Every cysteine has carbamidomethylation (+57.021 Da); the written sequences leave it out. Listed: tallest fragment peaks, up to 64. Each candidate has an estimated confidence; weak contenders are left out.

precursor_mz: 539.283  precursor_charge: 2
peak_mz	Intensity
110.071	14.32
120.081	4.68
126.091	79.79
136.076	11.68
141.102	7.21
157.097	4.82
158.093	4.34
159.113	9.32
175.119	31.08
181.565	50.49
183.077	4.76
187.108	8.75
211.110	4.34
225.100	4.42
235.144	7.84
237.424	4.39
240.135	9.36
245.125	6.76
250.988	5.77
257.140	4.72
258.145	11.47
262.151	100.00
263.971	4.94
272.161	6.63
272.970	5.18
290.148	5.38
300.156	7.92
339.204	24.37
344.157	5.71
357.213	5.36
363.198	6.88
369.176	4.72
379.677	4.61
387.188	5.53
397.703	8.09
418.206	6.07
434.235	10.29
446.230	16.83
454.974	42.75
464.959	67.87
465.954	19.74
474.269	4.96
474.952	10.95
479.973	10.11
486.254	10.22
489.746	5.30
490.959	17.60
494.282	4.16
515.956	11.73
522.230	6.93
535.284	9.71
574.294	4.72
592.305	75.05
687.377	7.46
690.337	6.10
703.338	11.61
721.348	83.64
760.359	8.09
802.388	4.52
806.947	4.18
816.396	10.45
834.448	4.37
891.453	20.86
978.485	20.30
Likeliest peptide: VSK[Acetyl]EGTASTR [99%]
Monoisotopic mass: 1076.5462 Da; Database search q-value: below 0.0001; Species: Saccharomyces cerevisiae; Measured neutral mass: 1076.551 Da; Order not shown by the fragments: none
Identified fragments: y1 +R (175.119) | y3 +ST (363.198) | y4 +A (434.235) | y5 +T (535.284) | y6 +G (592.305) | y7 +E (721.348) | y8 +K[Acetyl] (891.453) | y8(2+) (446.230) | y9 +S (978.485) | y9(2+) (489.746) | b2 +VS (187.108) | b3 +K[Acetyl] (357.213) | b4 +E (486.254) | b8 (802.388) | y1-17 (158.093) | y6-18 (574.294) | y7-18 (703.338) | b3-18 (339.204) | a2 (159.113) | internal SK[Acetyl]E-18 (369.176) | internal SK[Acetyl]E (387.188) | imm(K(ac)-17) (126.091)

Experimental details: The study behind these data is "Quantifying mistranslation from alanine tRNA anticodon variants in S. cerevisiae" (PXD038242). The biological source of the sample is Saccharomyces cerevisiae. The protein sample was treated with trypsin for digestion. Fragment spectra were generated by HCD and measured on Orbitrap Eclipse.